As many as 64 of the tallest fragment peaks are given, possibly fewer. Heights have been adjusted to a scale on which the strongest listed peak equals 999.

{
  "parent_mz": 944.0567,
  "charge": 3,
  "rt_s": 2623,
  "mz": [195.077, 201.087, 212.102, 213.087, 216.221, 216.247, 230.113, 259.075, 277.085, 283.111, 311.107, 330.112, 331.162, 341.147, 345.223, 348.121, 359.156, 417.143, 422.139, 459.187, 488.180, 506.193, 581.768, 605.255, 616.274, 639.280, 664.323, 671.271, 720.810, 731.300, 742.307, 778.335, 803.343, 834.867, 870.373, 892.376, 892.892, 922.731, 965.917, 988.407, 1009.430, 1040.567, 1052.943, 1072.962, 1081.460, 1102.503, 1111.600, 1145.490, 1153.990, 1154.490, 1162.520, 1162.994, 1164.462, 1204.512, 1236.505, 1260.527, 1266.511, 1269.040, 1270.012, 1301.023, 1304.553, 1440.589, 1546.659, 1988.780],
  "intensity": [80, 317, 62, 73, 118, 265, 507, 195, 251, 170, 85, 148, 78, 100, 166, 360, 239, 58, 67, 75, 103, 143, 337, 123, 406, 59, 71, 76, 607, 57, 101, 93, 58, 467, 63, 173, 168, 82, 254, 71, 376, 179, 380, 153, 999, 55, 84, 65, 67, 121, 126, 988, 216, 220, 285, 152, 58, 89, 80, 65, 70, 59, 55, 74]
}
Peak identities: y(4) 616.274 | y(5) +D 731.300 | y(8) +FQR 1162.520 | y(8)++ 581.768 | y(9)++ +D 639.280 | y(10) +Y 1440.589 | y(10)++ 720.810 | y(11)++ +D 778.335 | y(12)++ +L 834.867 | y(13)++ +D 892.376 | y(14)++ +F 965.917 | y(15)++ +S 1009.430 | y(16)++ +S 1052.943 | y(17)++ +G 1081.460 | y(18)++ +Y 1162.994 | y(19)++ +M(ox) 1236.505 | y(20)++ +E 1301.023 | b(3) +SAA 230.113 | b(4) +E 359.156 | b(5) +M(ox) 506.193 | y(6)-NH3 870.373 | y(8)-NH3 1145.490 | y(9)-NH3 1260.527 | y(17)-NH3++ 1072.962 | y(18)-H2O++ 1153.990 | y(18)-NH3++ 1154.490 | y(19)-CH4SO++ 1204.512 | b(3)-H2O 212.102 | b(4)-H2O 341.147 | b(5)-H2O 488.180 | b(6)-CH4SO 605.255 | a(4) 331.162 | internal-AE 201.087 | internal-EM(ox)-H2O 259.075 | internal-EM(ox) 277.085 | internal-M(ox)Y-CO 283.111 | internal-M(ox)Y 311.107 | internal-AEM(ox)-H2O 330.112 | internal-AEM(ox) 348.121
Candidates, best first: {"SAAEM(ox)YGSSFDLDYDFQRDYYDR": "confident, 99%"}
Formula: C124H168N30O45S | Theoretical neutral mass: 2829.1501 Da | Precursor mass error: -0.6 ppm | Matched intensity: 79% | Bonds covered: 15 of 22 | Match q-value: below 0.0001 | Organism: Homo sapiens | Observed mass: 2829.148 Da | Order not fixed by the main ion series: S1-A3, F16-R18, Y20-R23

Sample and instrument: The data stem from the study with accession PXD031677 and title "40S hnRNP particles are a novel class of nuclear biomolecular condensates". Biological source: Homo sapiens. Protease for the digest: trypsin.